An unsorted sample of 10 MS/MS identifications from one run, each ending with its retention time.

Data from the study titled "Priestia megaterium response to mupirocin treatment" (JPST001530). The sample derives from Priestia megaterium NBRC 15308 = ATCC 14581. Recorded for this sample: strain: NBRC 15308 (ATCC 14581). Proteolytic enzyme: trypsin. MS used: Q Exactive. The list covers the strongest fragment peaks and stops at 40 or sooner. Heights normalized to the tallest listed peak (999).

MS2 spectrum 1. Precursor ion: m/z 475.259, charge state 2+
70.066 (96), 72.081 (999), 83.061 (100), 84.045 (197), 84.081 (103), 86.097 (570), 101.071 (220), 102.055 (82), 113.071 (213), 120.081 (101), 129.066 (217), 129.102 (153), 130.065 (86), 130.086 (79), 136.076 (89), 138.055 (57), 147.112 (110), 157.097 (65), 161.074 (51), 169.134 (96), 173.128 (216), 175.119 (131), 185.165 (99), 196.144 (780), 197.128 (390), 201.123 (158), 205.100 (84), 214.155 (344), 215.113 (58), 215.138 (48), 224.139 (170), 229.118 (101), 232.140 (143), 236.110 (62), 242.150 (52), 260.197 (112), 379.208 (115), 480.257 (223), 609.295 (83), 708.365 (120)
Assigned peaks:
175.119 y1
232.140 y2
379.208 y3
480.257 y4
609.295 y5
708.365 y6
242.150 b2
215.113 y2-NH3
224.139 b2-H2O
101.071 a1
214.155 a2
201.123 internal VE-CO
229.118 internal VE
72.081 V immonium
84.045 E-H2O immonium
86.097 L/I immonium
102.055 E immonium
120.081 F immonium
Likeliest peptide: QIVETFGR, near certain, 99%
Recorded at 33.3 min

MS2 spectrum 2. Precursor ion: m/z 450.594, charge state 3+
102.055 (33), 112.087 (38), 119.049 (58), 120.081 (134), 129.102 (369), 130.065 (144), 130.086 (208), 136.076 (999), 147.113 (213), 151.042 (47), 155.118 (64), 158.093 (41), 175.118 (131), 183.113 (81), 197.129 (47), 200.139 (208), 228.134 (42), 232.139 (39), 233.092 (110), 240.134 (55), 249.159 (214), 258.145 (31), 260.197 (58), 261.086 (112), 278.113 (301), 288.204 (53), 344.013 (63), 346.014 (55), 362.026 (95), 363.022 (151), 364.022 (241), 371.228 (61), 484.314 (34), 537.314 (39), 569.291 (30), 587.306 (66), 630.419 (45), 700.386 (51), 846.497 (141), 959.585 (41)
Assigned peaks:
147.113 y1
260.197 y2
630.419 y5
846.497 y7
959.585 y8
537.314 y9 2+
129.102 y1-H2O
130.086 y1-NH3
484.314 y4-H2O
371.228 y6-H2O 2+
249.159 a2
200.139 internal NL-CO
228.134 internal NL
240.134 internal EK-H2O
258.145 internal EK
278.113 internal YN
102.055 E immonium
136.076 Y immonium
Likeliest peptide: IYNLSEKEILK, near certain, 99%
Recorded at 43.9 min

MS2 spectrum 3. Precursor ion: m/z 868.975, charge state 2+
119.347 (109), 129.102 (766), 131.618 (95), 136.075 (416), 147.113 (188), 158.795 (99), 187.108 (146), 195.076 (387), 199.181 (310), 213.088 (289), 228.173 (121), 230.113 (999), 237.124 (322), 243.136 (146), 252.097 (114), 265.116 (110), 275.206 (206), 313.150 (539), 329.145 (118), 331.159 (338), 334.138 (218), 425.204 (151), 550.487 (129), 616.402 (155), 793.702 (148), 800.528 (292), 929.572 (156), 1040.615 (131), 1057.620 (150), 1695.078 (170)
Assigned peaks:
147.113 y1
275.206 y2
616.402 y5
800.528 y7
929.572 y8
1057.620 y9
230.113 b2
331.159 b3
129.102 y1-H2O
1040.615 y9-NH3
213.088 b2-NH3
313.150 b3-H2O
187.108 internal SV
237.124 internal TY-CO
243.136 internal IE
265.116 internal TY
329.145 internal QEA
136.075 Y immonium
Likeliest peptide: TQTYSVQEAIELVKK, near certain, 99%
Recorded at 70.3 min

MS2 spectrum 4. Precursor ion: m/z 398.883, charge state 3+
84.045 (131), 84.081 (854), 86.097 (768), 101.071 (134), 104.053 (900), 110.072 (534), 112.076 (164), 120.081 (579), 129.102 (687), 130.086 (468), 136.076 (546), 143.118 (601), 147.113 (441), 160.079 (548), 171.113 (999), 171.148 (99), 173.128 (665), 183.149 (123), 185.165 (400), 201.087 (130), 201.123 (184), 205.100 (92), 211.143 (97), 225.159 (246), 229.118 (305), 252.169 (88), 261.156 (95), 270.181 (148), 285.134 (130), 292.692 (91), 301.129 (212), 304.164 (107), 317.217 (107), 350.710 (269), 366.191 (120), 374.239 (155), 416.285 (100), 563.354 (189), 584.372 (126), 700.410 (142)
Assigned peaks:
147.113 y1
317.217 y3
416.285 y4
563.354 y5
700.410 y6
350.710 y6 2+
129.102 y1-H2O
130.086 y1-NH3
205.100 a2
304.164 a3
143.118 internal GI-CO
171.113 internal GI
173.128 internal TV-CO
201.123 internal TV
270.181 internal VGI
285.134 internal HF
301.129 internal YH
84.081 K-NH3 immonium
86.097 L/I immonium
104.053 M immonium
110.072 H immonium
120.081 F immonium
136.076 Y immonium
Likeliest peptide: MTVYHFVGIK, near certain, 99%
Recorded at 49.9 min

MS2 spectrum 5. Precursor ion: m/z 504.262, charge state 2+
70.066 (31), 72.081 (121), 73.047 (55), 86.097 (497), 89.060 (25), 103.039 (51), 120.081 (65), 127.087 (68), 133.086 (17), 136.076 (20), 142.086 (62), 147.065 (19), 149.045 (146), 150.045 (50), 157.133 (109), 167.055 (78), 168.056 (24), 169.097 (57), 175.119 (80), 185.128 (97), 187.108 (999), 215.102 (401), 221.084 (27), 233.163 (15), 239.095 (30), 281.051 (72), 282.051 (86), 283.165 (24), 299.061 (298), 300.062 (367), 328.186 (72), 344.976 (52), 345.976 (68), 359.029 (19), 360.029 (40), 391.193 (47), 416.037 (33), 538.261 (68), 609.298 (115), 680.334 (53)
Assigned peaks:
175.119 y1
391.193 y3
538.261 y4
609.298 y5
680.334 y6
215.102 b2
328.186 b3
187.108 a2
157.133 internal LA-CO
185.128 internal LA
72.081 V immonium
86.097 L/I immonium
120.081 F immonium
Likeliest peptide: DVLAAFSER, near certain, 99%
Recorded at 66.5 min

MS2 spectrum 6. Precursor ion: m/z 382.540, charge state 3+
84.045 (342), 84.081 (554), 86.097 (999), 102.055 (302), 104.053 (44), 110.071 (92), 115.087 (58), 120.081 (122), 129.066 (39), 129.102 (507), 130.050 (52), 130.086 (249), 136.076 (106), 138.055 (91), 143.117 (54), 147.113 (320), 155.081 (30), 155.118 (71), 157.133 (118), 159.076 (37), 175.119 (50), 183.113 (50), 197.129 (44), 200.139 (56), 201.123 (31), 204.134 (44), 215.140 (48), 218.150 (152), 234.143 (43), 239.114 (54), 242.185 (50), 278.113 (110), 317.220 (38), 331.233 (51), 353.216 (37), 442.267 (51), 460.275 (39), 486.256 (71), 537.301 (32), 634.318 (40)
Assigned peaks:
147.113 y1
218.150 y2
331.233 y3
460.275 y4
242.185 b2
486.256 b4
129.102 y1-H2O
130.086 y1-NH3
200.139 y2-H2O
201.123 y2-NH3
442.267 y4-H2O
353.216 b3-H2O
84.045 E-H2O immonium
84.081 K-NH3 immonium
86.097 L/I immonium
102.055 E immonium
Likeliest peptide: KLEDAEELAK, near certain, 99%
Recorded at 22.1 min

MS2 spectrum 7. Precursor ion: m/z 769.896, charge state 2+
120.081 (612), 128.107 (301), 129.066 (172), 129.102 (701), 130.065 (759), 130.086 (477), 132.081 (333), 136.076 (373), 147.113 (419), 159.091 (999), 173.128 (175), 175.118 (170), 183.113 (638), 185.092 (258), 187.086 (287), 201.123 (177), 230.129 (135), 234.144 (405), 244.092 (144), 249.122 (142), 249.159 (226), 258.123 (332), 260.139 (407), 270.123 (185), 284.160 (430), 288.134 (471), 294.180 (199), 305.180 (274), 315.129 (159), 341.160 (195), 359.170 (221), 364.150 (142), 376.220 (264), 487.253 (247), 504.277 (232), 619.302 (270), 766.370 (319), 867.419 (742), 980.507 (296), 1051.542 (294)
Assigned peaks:
147.113 y1
234.144 y2
305.180 y3
376.220 y4
504.277 y5
619.302 y6
766.370 y7
867.419 y8
980.507 y9
1051.542 y10
201.123 b2
129.102 y1-H2O
130.086 y1-NH3
487.253 y5-NH3
183.113 b2-H2O
284.160 b3-H2O
173.128 a2
230.129 internal WA-CO
244.092 internal DQ
249.122 internal TF
258.123 internal WA
260.139 internal TW-CO
270.123 internal TW-H2O
288.134 internal TW
315.129 internal DQA
341.160 internal TWA-H2O
359.170 internal TWA
364.150 internal TFD
120.081 F immonium
159.091 W immonium
Likeliest peptide: VTTWALTFDQAASK, near certain, 99%
Recorded at 79.3 min

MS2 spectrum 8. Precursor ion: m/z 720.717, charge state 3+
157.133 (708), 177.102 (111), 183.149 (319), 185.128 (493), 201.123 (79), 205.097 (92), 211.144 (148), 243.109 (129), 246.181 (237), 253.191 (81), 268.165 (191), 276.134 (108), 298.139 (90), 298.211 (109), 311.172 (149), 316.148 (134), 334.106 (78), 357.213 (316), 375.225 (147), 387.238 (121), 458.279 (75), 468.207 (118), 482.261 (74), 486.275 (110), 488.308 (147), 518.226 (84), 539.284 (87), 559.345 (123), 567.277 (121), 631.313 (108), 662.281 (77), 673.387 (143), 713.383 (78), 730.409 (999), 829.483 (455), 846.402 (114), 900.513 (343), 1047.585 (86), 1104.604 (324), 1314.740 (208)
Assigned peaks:
246.181 y2
375.225 y3
488.308 y4
559.345 y5
673.387 y6
730.409 y7
829.483 y8
900.513 y9
1047.585 y10
1104.604 y11
1314.740 y13
185.128 b2
298.211 b3
631.313 b6
846.402 b8
357.213 y3-H2O
713.383 y7-NH3
482.261 b5-H2O
157.133 a2
177.102 internal GF-CO
183.149 internal PL-CO
201.123 internal IS
205.097 internal GF
211.144 internal PL
243.109 internal GNA
268.165 internal PLG
276.134 internal GFA
298.139 internal ISD-H2O
316.148 internal ISD
334.106 internal SDM
Likeliest peptide: AIISDMSQPLGFAVGNALEVK, near certain, 99%
Recorded at 100.7 min

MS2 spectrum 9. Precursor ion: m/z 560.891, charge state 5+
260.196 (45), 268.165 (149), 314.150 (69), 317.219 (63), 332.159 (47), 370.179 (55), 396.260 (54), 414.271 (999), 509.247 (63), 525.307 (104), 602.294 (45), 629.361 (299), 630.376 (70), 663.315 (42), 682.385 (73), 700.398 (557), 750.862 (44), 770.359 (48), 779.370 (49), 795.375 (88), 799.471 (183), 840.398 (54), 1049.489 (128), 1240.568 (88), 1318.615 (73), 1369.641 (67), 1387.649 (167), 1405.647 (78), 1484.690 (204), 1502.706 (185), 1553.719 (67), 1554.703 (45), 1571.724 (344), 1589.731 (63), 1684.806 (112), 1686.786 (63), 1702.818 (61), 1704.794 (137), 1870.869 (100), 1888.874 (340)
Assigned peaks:
260.196 y2
317.219 y3
414.271 y4
629.361 y6
700.398 y7
799.471 y8
332.159 b3
602.294 b7
370.179 b8 2+
840.398 b9
1502.706 b15
1589.731 b16
795.375 b16 2+
1702.818 b17
1888.874 b19
396.260 y4-H2O
525.307 y5-NH3
682.385 y7-H2O
314.150 b3-H2O
1484.690 b15-H2O
1571.724 b16-H2O
1684.806 b17-H2O
1870.869 b19-H2O
268.165 internal PGL
Likeliest peptide: SPFGGGVHTPELHADSLEGIVASQPGLK, near certain, 99%
Recorded at 81.1 min

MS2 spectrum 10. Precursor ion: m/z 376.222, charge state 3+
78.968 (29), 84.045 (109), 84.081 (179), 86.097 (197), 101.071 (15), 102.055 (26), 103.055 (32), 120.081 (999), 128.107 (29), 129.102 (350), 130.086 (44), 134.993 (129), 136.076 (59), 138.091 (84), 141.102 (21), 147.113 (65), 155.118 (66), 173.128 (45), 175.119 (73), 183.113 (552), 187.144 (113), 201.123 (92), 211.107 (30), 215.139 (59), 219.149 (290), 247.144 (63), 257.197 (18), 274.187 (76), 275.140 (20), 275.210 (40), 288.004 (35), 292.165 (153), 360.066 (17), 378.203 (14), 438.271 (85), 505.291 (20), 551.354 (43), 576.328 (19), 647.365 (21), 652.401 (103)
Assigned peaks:
147.113 y1
275.210 y2
438.271 y3
551.354 y4
652.401 y5
129.102 y1-H2O
130.086 y1-NH3
257.197 y2-H2O
211.107 b2-H2O
102.055 a1
201.123 a2
187.144 internal TL-CO
215.139 internal TL
219.149 internal VF-CO
247.144 internal VF
292.165 internal YK
378.203 internal TLY
84.045 E-H2O immonium
84.081 K-NH3 immonium
86.097 L/I immonium
120.081 F immonium
136.076 Y immonium
Likeliest peptide: EVFVTLYKK, near certain, 99%
Recorded at 38.1 min